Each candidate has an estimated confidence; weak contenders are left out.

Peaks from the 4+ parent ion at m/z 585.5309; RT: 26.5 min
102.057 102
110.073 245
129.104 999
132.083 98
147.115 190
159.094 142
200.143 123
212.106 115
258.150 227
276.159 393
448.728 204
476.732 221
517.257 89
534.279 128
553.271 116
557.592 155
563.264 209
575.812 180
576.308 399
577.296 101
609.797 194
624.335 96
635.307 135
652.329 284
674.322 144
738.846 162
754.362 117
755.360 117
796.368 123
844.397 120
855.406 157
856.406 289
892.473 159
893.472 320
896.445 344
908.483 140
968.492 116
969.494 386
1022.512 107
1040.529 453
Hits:
  WATHGVPNEENAHPHQSQSGR [90%]
Molecular formula: C98H143N35O33 | Share of listed intensity explained: 28% | Backbone bonds with an ion: 6 of 20 | Residues whose order the peaks leave open: W1-V6, P7-N8, N11-A12, P14-R21
Labelled peaks: imm E at 102.057, imm H at 110.073, imm W at 159.094, y8++ at 448.728, y9++ at 517.257, y15+++ at 563.264, y11++ at 609.797, a6+ at 624.335, b6+ at 652.329, y12++ at 674.322, y13++ at 738.846, y15++ at 844.397, y8+ at 896.445

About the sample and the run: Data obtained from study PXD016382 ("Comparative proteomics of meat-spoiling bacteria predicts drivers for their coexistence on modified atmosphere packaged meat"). Protease: trypsin. Instrument = Q Exactive HF-X; fragmentation = HCD.